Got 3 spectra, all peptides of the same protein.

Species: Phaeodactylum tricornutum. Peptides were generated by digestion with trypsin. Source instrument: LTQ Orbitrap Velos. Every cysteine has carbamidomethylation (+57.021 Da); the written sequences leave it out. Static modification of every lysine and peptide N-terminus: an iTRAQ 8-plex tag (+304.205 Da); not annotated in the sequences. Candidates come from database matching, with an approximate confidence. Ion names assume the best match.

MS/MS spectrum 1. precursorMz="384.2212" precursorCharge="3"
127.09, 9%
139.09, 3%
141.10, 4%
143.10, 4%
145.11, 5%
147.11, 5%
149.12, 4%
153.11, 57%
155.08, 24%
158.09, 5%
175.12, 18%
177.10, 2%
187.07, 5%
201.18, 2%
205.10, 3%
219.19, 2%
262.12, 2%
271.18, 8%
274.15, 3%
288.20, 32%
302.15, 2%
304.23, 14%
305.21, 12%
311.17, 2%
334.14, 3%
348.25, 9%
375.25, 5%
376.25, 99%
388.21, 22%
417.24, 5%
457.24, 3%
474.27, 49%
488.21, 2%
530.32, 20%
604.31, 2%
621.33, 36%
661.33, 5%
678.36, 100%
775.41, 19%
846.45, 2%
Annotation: 175.12 y1 +R, 288.20 y2 +L, 417.24 y3 +E, 474.27 y4 +G, 621.33 y5 +F, 311.17 y5 2+, 678.36 y6 +G, 775.41 y7 +P, 388.21 y7 2+, 376.25 b1 +A, 530.32 b3 +PG, 158.09 y1-NH3, 271.18 y2-NH3, 457.24 y4-NH3, 604.31 y5-NH3, 661.33 y6-NH3, 348.25 a1, 127.09 internal PG-CO, 155.08 internal PG, 177.10 internal GF-CO, 187.07 internal GE, 205.10 internal GF, 262.12 internal GFG, 302.15 internal PGF, 334.14 internal FGE, 488.21 internal PGFGE
Candidate sequences:
1) APGFGELR [confident]

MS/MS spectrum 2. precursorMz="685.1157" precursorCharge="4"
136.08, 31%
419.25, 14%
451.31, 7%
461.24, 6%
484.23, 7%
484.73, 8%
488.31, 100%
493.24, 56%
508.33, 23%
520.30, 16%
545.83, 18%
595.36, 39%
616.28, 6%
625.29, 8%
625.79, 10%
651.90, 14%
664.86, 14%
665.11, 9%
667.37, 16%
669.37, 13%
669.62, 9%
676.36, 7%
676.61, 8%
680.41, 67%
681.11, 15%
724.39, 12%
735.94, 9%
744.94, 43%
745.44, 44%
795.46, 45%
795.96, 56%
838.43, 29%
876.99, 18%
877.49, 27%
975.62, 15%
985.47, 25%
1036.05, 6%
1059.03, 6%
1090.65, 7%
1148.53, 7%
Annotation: 975.62 y6, 488.31 y6 2+, 1090.65 y7 +D, 545.83 y7 2+, 595.36 y8 2+ +V, 651.90 y9 2+ +I, 680.41 y10 2+ +G, 744.94 y11 2+ +E, 795.46 y12 2+ +T, 876.99 y13 2+ +Y, 1036.05 y16 2+ +GNM(ox), 419.25 b1 +N, 520.30 b2 +T, 667.37 b3 +F, 724.39 b4 +G, 838.43 b5 +N, 985.47 b6 +M(ox), 1148.53 b7 +Y, 735.94 y11-H2O 2+, 136.08 imm. Y, 745.44 y11 2+ iso1, 795.96 y12 2+ iso1, 877.49 y13 2+ iso1
Candidate sequences:
1) NTFGNM(ox)YTEGIVDPAKVTR [confident]

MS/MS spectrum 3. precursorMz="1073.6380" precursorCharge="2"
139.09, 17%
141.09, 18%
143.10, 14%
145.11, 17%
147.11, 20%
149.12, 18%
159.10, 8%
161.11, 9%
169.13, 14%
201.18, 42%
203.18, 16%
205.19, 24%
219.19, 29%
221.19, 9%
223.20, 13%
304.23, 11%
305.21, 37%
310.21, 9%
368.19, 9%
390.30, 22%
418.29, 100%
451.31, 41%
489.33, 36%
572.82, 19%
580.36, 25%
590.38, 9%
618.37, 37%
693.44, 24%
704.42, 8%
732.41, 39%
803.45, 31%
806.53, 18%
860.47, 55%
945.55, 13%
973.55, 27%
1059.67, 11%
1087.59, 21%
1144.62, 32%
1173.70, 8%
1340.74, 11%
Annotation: 451.31 y1 +K, 580.36 y2 +E, 693.44 y3 +I, 806.53 y4 +I, 1059.67 y7 +GPV, 1173.70 y8 +N, 418.29 b1 +I, 489.33 b2 +A, 618.37 b3 +E, 732.41 b4 +N, 803.45 b5 +A, 860.47 b6 +G, 973.55 b7 +I, 1087.59 b8 +N, 1144.62 b9 +G, 1340.74 b11 +PV, 390.30 a1, 590.38 a3, 704.42 a4, 310.21 internal PVI, 368.19 internal NGPV, 305.21 whole tag
Candidate sequences:
1) IAENAGINGPVIIEK [confident]

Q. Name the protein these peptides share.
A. Chaperonin GroEL, chloroplastic (groEL, A0T0H6).

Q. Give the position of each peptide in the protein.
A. APGFGELR (278-285), IAENAGINGPVIIEK (456-470), NTFGNMYTEGIVDPAKVTR (485-503).

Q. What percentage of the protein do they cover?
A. Sequence coverage: 42/533 residues, 8%.